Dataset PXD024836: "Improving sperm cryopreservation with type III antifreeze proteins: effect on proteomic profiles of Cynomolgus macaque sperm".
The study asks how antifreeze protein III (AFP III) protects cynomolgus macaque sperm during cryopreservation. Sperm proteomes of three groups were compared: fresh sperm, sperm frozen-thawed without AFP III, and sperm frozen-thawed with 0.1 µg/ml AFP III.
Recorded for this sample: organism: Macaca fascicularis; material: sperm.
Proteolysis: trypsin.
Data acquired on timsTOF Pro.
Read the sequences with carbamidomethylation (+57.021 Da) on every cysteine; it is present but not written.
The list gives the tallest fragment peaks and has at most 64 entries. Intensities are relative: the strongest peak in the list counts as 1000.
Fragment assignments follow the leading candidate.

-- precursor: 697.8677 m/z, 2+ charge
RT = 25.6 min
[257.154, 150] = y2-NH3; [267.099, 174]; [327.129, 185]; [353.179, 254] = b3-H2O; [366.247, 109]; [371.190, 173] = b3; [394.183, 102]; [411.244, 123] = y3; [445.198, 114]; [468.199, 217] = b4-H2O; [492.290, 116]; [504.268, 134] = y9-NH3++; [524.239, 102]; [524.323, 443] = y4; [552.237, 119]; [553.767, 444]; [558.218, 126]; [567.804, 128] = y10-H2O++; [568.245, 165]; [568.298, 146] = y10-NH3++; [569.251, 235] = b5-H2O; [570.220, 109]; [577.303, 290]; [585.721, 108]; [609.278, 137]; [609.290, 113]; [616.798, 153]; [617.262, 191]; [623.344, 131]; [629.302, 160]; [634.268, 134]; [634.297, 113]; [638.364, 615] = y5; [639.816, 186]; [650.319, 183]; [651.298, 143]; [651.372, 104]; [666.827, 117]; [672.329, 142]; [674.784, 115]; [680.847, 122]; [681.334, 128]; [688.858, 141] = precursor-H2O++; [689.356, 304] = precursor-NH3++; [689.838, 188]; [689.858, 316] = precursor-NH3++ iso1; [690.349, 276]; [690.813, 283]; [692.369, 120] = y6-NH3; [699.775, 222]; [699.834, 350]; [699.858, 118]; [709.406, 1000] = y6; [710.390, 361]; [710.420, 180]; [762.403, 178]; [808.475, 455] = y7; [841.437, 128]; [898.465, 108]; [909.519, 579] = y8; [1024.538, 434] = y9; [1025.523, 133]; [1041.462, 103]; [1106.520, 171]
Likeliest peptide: ELQN(deam)TVANLHVR [0.99]
Modifications: deamidation on N4
Error: -7.5 ppm
Intensity explained: 45%
Bonds covered: 7 of 11
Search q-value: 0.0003
Observed mass: 1393.721 Da